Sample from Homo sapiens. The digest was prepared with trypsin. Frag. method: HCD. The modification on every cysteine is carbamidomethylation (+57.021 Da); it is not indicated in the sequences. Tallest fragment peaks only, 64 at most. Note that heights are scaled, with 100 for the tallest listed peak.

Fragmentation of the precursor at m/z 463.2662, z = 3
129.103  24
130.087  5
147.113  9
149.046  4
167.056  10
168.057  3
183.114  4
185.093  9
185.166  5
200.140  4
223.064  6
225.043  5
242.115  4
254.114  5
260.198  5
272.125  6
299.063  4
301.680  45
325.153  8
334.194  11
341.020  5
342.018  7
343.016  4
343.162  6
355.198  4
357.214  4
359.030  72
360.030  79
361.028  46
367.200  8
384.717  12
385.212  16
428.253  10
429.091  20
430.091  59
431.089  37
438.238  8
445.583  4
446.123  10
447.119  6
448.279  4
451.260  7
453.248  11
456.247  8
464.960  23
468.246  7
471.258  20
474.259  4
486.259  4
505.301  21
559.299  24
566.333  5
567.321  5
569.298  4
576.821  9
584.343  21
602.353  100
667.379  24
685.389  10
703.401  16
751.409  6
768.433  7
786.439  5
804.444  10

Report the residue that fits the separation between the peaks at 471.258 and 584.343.
The residue matching the gap of 113.085 is leucine or isoleucine (L/I), residue mass 113.084.

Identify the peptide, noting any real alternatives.
KAPSSLTTPGSTLK (prob. 99%)

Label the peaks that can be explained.
602.353	y(6)
301.680	y(6)++
129.103	y(1)-H2O
667.379	b(7)-H2O
584.343	b(6)
505.301	y(5)
471.258	b(5)
385.212	b(8)-NH3++
703.401	y(7)
384.717	b(8)-H2O++
453.248	b(5)-H2O
334.194	b(7)-H2O++
804.444	y(8)
685.389	b(7)
147.113	y(1)
367.200	b(4)-NH3
456.247	int PGSTL
768.433	b(8)-H2O
343.162	int APSS
272.125	int PSS
130.087	y(1)-NH3
260.198	y(2)
254.114	int PSS-H2O
567.321	b(6)-NH3
566.333	b(6)-H2O
786.439	b(8)
448.279	y(4)
242.115	int PGS
200.140	b(2)
183.114	b(2)-NH3
486.259	int PSSLT

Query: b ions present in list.
b2, b5, b6, b7 and b8.

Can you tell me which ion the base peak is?
m/z 602.353: y(6), the last 6 residues (PGSTLK), charge 1+.